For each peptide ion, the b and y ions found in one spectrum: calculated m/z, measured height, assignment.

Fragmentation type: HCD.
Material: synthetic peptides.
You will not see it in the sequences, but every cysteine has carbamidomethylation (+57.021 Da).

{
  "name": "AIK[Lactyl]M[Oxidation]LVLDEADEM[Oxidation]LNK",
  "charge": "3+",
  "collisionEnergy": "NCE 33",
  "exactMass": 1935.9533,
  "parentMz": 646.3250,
  "peak_list": [[147.11,325,"y1"],[185.13,96,"b2"],[261.16,331,"y2"],[266.64,117,"b4^2"],[323.19,86,"b5^2"],[372.72,87,"b6^2"],[374.24,180,"y3"],[385.24,540,"b3"],[429.26,46,"b7^2"],[521.28,135,"y4"],[532.28,1000,"b4"],[645.36,992,"b5"],[650.32,302,"y5"],[744.43,692,"b6"],[765.34,490,"y6"],[836.38,452,"y7"],[857.52,87,"b7"],[965.42,234,"y8"],[972.54,76,"b8"],[1080.45,426,"y9"],[1193.54,275,"y10"]]
}

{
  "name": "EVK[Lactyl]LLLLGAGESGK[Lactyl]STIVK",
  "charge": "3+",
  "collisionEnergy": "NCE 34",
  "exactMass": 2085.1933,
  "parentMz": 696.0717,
  "peak_list": [[147.11,774,"y1"],[229.12,649,"b2"],[246.18,400,"y2"],[429.23,417,"b3"],[542.32,316,"b4"],[547.34,541,"y5"],[655.40,576,"b5"],[768.49,616,"b6"],[804.48,483,"y7"],[891.51,1000,"y8"],[1077.58,680,"y10"]]
}

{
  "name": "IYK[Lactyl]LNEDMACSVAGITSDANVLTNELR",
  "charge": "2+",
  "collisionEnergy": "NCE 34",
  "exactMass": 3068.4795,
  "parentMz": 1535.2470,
  "peak_list": [[175.12,580,"y1"],[288.20,405,"y2"],[477.27,1000,"b3"],[531.29,201,"y4"],[632.34,531,"y5"],[745.42,546,"y6"],[1029.57,796,"y9"],[1231.63,287,"y11"],[1332.68,989,"y12"],[1445.76,204,"y13"],[1502.78,646,"y14"],[1573.82,550,"y15"],[1672.89,262,"y16"],[1759.92,314,"y17"]]
}

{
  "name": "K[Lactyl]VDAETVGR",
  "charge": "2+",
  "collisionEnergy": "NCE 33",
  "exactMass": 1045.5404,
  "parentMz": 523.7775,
  "peak_list": [[175.12,180,"y1"],[232.14,44,"y2"],[300.19,89,"b2"],[331.21,30,"y3"],[415.22,80,"b3"],[432.26,107,"y4"],[486.26,10,"b4"],[561.30,91,"y5"],[615.30,11,"b5"],[632.34,262,"y6"],[747.36,1000,"y7"],[846.43,222,"y8"]]
}

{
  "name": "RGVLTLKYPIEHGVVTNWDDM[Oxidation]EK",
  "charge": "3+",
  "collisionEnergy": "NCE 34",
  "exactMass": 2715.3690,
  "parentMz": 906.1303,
  "peak_list": [[147.11,686,"y1"],[157.10,301,"b3^2"],[212.10,72,"y3^2"],[276.16,517,"y2"],[423.19,1000,"y3"],[538.22,918,"y4"],[653.24,595,"y5"],[839.32,424,"y6"],[953.37,498,"y7"],[1054.41,935,"y8"],[1146.05,719,"y19^2"],[1153.48,868,"y9"]]
}

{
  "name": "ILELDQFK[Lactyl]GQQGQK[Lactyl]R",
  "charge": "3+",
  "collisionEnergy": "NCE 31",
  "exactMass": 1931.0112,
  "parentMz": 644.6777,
  "peak_list": [[175.12,338,"y1"],[227.18,578,"b2"],[252.15,13,"y3^2"],[280.66,29,"y4^2"],[344.69,30,"y5^2"],[356.22,300,"b3"],[375.24,128,"y2"],[408.72,4,"y6^2"],[437.23,20,"y7^2"],[469.30,41,"b4"],[503.29,167,"y3"],[530.29,4,"b8^2"],[537.29,96,"y8^2"],[560.32,859,"y4"],[584.33,86,"b5"],[610.82,66,"y9^2"],[688.37,673,"y5"],[712.39,127,"b6"],[779.40,10,"b13^2"],[788.91,9,"y12^2"],[816.43,118,"y6"],[853.43,3,"y13^2"],[859.46,173,"b7"],[873.45,1000,"y7"],[879.46,6,"b14^2"],[1059.57,17,"b8"],[1073.57,210,"y8"],[1116.59,23,"b9"],[1220.64,72,"y9"],[1244.65,3,"b10"],[1348.70,22,"y10"],[1372.71,5,"b11"],[1463.72,5,"y11"]]
}

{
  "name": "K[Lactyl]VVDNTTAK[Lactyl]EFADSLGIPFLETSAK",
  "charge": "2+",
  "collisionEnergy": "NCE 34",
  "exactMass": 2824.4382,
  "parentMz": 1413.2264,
  "peak_list": [[147.11,23,"y1"],[218.15,30,"y2"],[300.19,183,"b2"],[305.18,61,"y3"],[399.26,89,"b3"],[406.23,168,"y4"],[514.29,57,"b4"],[535.27,145,"y5"],[628.33,41,"b5"],[648.36,112,"y6"],[729.38,37,"b6"],[830.43,12,"b7"],[892.48,1000,"y8"],[901.46,15,"b8"],[1005.56,48,"y9"],[1062.58,139,"y10"],[1175.67,35,"y11"],[1230.62,18,"b10"],[1262.70,75,"y12"],[1377.73,39,"y13"],[1448.73,39,"b12"],[1448.76,39,"y14"],[1595.83,55,"y15"],[1724.87,26,"y16"]]
}

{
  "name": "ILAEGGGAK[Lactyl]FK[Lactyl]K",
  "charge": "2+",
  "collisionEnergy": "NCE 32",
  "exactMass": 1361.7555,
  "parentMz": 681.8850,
  "peak_list": [[147.11,72,"y1"],[227.18,1000,"b2"],[298.21,191,"b3"],[347.23,84,"y2"],[427.26,23,"b4"],[468.76,26,"y8^2"],[494.30,132,"y3"],[533.28,26,"y9^2"],[541.30,1,"b6"],[568.80,16,"y10^2"],[598.32,8,"b7"],[669.36,5,"b8"],[694.41,72,"y4"],[765.45,30,"y5"],[822.47,44,"y6"],[869.47,1,"b9"],[879.49,80,"y7"],[936.51,337,"y8"],[1065.56,174,"y9"],[1136.59,368,"y10"],[1249.68,26,"y11"]]
}

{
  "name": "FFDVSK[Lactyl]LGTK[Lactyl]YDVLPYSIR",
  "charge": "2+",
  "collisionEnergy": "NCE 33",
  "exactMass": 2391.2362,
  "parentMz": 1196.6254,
  "peak_list": [[175.12,259,"y1"],[410.17,314,"b3"],[635.35,686,"y5"],[748.44,248,"y6"],[847.50,209,"y7"],[962.53,135,"y8"],[1125.59,356,"y9"],[1426.76,231,"y11"],[1483.78,1000,"y12"],[1596.86,401,"y13"]]
}

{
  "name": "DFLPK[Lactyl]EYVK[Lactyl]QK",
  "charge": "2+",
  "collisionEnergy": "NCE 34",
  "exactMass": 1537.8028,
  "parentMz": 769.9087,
  "peak_list": [[147.11,157,"y1"],[263.10,852,"b2"],[275.17,105,"y2"],[376.19,48,"b3"],[475.29,380,"y3"],[533.79,28,"y7^2"],[574.36,141,"y4"],[582.32,1000,"y8^2"],[638.86,49,"y9^2"],[737.42,226,"y5"],[866.46,351,"y6"],[1066.58,189,"y7"],[1163.63,851,"y8"],[1276.71,31,"y9"]]
}

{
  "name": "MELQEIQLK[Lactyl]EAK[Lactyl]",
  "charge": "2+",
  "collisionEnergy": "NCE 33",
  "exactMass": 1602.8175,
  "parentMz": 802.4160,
  "peak_list": [[261.09,1000,"b2"],[374.17,217,"b3"],[419.21,194,"y3"],[502.23,65,"b4"],[619.33,387,"y4"],[631.28,124,"b5"],[732.41,297,"y5"],[744.36,27,"b6"],[860.47,350,"y6"],[973.56,439,"y7"],[1102.60,511,"y8"],[1230.66,197,"y9"],[1343.74,152,"y10"]]
}

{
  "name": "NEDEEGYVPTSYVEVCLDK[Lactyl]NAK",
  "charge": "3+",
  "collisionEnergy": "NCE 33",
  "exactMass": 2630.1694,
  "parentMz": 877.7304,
  "peak_list": [[147.11,325,"y1"],[218.15,191,"y2"],[244.09,510,"b2"],[332.19,457,"y3"],[359.12,200,"b3"],[488.16,245,"b4"],[532.31,655,"y4"],[617.20,150,"b5"],[647.34,1000,"y5"],[674.23,179,"b6"],[760.42,777,"y6"],[837.29,565,"b7"],[936.36,924,"b8"],[1221.49,107,"b11"],[1598.77,57,"y13"]]
}

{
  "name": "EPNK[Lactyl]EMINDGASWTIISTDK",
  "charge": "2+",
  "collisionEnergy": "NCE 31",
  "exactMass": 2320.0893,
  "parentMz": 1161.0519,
  "peak_list": [[147.11,181,"y1"],[227.10,87,"b2"],[262.14,122,"y2"],[341.15,109,"b3"],[363.19,253,"y3"],[450.22,1000,"y4"],[541.26,261,"b4"],[561.30,25,"y10^2"],[563.30,416,"y5"],[670.30,113,"b5"],[676.39,148,"y6"],[704.34,8,"y13^2"],[777.44,346,"y7"],[801.34,201,"b6"],[823.36,4,"b14^2"],[826.40,6,"y15^2"],[914.43,167,"b7"],[963.51,159,"y8"],[990.98,48,"y17^2"],[1028.47,43,"b8"],[1048.00,45,"y18^2"],[1050.55,306,"y9"],[1096.53,71,"y19^2"],[1121.58,12,"y10"],[1178.61,274,"y11"],[1271.56,28,"b11"],[1293.63,160,"y12"],[1358.59,7,"b12"],[1407.68,729,"y13"],[1520.76,354,"y14"],[1651.80,294,"y15"],[1758.80,8,"b15"],[1780.84,56,"y16"]]
}